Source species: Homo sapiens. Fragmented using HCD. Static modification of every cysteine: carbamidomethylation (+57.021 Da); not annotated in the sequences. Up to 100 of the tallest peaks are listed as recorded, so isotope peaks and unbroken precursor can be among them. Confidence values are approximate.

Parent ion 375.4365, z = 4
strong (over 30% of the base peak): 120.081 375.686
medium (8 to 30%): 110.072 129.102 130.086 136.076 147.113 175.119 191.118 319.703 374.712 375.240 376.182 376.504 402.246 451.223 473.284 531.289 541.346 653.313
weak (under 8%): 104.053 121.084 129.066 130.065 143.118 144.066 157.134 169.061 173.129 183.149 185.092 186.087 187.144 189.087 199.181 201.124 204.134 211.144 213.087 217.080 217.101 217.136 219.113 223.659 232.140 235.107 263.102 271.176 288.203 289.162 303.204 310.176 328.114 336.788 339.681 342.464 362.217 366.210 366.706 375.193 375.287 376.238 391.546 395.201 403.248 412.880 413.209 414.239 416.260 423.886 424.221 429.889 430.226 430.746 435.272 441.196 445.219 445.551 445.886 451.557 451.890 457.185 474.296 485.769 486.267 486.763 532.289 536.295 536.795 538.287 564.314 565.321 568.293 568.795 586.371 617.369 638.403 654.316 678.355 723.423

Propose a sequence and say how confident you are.
FDTM[Oxidation]QHHLALNR - almost certain

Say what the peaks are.
immonium M 104.053, immonium H 110.072, immonium F 120.081, immonium F M+1 121.084, y_1 175.119, a_2 235.107, b_2 263.102, y_2 289.162, y_6^2 362.217, y_3 402.246, y_3 M+1 403.248, y_10^3 412.880, y_7^2 430.746, internal-HLAL 435.272, y_11^3 451.223, y_11^3 M+1 451.557, y_11^3 M+2 451.890, b_7^2 457.185, y_4 473.284, y_8-NH3^2 486.267, y_9-CH4SO^2 536.295, y_9-CH4SO^2 M+1 536.795, y_9^2 568.293, y_9^2 M+1 568.795, y_5 586.371, y_6 723.423

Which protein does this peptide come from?
Microtubule-associated protein 1B (MAP1B, P46821), residues 1838 to 1849.